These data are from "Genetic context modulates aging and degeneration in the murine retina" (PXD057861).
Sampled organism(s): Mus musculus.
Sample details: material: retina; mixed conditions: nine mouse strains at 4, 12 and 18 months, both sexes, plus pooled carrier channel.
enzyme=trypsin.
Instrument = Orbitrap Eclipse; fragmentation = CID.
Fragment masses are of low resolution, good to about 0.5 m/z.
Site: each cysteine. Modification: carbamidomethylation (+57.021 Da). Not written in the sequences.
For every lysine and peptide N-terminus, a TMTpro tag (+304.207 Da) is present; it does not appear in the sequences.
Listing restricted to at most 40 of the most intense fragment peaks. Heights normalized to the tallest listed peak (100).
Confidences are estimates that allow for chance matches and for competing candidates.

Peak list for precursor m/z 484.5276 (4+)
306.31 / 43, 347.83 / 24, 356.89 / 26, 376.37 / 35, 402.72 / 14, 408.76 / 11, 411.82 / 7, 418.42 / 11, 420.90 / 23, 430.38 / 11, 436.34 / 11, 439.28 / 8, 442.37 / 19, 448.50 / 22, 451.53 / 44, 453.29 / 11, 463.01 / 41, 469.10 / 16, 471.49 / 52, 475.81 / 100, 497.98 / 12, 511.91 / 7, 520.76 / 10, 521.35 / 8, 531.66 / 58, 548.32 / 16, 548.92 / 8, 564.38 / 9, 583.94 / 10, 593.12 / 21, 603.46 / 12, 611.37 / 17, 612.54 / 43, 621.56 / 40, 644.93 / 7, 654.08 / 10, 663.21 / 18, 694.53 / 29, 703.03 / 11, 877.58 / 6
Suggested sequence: IIYGGSVTGATCK (confident, 99%)
Modified residues: only the fixed ones; Precursor mass error: +1.1 ppm; Intensity explained: 62%; Cleavages seen: 11 of 12; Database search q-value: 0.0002; Protein: Triosephosphate isomerase (Tpi1, P17751); Position in protein: 207-219; Taxon: Mus musculus; Measured neutral mass: 1934.081 Da; Residues the ladder does not order: G9-A10
Interpreted peaks: {"b2": 531.66, "y6^2": 471.49, "y1": 451.53, "y2^2": 306.31, "b10^2": 612.54, "y10^2": 621.56, "b3 or y3-18": 694.53, "y3^2": 356.89, "y5^2": 420.90, "b6^2": 448.50, "y9^2": 593.12, "b11^2": 663.21, "y2": 611.37, "b8^2": 548.32, "b10-18^2": 603.46, "b7^2": 497.98, "y11^2": 703.03, "b1": 418.42, "y7^2": 520.76, "b11-18^2": 654.08, "y8^2": 564.38, "b6-18^2": 439.28, "y7-18^2": 511.91, "b6-18": 877.58}